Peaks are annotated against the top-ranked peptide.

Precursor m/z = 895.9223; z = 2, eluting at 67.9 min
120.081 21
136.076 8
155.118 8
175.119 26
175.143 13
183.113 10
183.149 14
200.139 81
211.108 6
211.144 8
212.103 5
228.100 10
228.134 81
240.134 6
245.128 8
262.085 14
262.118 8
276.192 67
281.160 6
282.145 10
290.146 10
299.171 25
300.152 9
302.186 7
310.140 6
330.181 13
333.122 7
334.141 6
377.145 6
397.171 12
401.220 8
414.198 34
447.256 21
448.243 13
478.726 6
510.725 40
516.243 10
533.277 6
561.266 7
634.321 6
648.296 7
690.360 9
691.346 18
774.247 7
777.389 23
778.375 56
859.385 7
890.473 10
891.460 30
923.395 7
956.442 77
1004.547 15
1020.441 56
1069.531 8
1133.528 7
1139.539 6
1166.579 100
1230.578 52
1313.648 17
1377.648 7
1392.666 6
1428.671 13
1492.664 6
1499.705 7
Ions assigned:
120.081	imm F
175.119	y1
183.149	int. PL-CO
200.139	a2
211.108	b2-NH3
211.144	int. PL
228.134	b2
245.128	int. FP
281.160	b3-H2O
282.145	b3-NH3
290.146	y2
299.171	b3
334.141	int. ADF
397.171	b4-NH3
414.198	b4
478.726	y9-CH4SO++
510.725	y9++
561.266	b5
648.296	y5
859.385	y8-CH4SO
923.395	y8
956.442	y9-CH4SO
1020.441	y9
1069.531	y10-CH4SO
1133.528	y10
1166.579	y11-CH4SO
1230.578	y11
1313.648	y12-CH4SO
1377.648	y12
1428.671	y13-CH4SO
1492.664	y13
1499.705	y14-CH4SO
Rank 1: NLADFPLPGAM[Oxidation]TQEDR (prob. 0.99)
Mods: oxidation on M11
Monoisotopic mass: 1789.8305 Da
Explained intensity: 64%
Bonds covered: 10 of 15
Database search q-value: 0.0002
Measured neutral mass: 1789.830 Da

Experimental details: Cleavage enzyme: trypsin.